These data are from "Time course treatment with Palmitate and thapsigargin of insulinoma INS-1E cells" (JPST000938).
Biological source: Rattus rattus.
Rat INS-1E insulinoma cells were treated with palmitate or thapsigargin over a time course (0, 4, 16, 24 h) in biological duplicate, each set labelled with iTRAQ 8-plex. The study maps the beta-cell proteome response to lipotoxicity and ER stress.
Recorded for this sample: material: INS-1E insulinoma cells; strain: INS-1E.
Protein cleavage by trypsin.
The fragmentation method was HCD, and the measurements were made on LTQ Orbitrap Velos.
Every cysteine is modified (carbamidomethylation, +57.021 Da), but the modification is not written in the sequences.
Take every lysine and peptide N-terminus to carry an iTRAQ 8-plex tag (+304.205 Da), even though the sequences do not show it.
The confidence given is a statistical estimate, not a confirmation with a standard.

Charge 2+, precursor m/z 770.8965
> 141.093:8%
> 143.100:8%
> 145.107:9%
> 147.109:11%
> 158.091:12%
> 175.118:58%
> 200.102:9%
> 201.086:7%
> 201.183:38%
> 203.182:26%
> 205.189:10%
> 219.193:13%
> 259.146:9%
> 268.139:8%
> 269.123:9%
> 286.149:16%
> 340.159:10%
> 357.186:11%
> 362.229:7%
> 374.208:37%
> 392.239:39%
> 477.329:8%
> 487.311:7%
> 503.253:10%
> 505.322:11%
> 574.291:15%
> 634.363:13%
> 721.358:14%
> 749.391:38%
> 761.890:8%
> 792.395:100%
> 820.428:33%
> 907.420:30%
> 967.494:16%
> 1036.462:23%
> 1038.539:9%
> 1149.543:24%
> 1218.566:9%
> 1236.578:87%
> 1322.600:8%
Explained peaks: 175.118 [y1] | 374.208 [y3] | 503.253 [y4] | 574.291 [y5] | 721.358 [y6] | 792.395 [y7] | 907.420 [y8] | 1036.462 [y9] | 1149.543 [y10] | 392.239 [b1] | 505.322 [b2] | 634.363 [b3] | 749.391 [b4] | 820.428 [b5] | 967.494 [b6] | 1038.539 [b7] | 158.091 [y1-NH3] | 286.149 [y2-NH3] | 357.186 [y3-NH3] | 487.311 [b2-H2O] | 477.329 [a2] | 761.890 [precursor-H2O^2] | 200.102 [int AQ] | 201.086 [int AE]
Ranking: {"SLEDAFAEAQR": 0.99}
Monoisotopic mass: 1539.7836 Da
Error: -3.3 ppm
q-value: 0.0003
Measured neutral mass: 1539.778 Da
Stretches of unproven order: A9-Q10